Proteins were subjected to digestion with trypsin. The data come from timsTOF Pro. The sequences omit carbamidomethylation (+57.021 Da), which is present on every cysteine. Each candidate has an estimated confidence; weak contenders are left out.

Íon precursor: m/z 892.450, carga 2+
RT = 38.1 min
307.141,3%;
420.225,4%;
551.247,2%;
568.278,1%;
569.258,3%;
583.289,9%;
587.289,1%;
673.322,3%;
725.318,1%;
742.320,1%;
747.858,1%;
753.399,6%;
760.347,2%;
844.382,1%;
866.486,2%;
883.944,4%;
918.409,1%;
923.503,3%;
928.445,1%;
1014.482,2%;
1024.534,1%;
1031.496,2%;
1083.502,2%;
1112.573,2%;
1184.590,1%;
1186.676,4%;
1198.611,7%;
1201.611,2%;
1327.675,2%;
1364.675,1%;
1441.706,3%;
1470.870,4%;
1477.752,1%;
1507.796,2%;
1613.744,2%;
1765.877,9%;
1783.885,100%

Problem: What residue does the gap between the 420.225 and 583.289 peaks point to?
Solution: The difference is 163.064, which corresponds to tyrosine (Y), residue mass 163.063.

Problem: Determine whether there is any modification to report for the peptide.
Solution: The answer is no.

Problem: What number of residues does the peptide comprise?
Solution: The peptide is 17 residues long.

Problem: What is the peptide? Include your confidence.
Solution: {"LGTANESSTGIGLYLCK": 0.99}

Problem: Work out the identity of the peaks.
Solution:
307.141,y2
420.225,y3
568.278,b6-18
569.258,b6-17
583.289,y4
673.322,b7
747.858,y14-18^2
753.399,y6
760.347,b8
844.382,b9-17
866.486,y7
883.944,p-17^2
918.409,b10
923.503,y8
1014.482,b11-17
1024.534,y9
1031.496,b11
1184.590,b13-17
1198.611,y11
1201.611,b13
1327.675,y12
1364.675,b14
1441.706,y13
1477.752,b15
1783.885,p

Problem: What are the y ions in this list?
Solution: y2, y3, y4, y6, y7, y8, y9, y11, y12 and y13.

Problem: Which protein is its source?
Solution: histidine kinase (BKM63_13430, A0A1J7C743), residues 304 to 320 (not unique: other genes encoding it, 1).

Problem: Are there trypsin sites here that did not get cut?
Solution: No missed cleavages.

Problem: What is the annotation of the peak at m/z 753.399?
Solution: The peak at m/z 753.399 is y6: the last 6 residues (GLYLCK), charge 1+.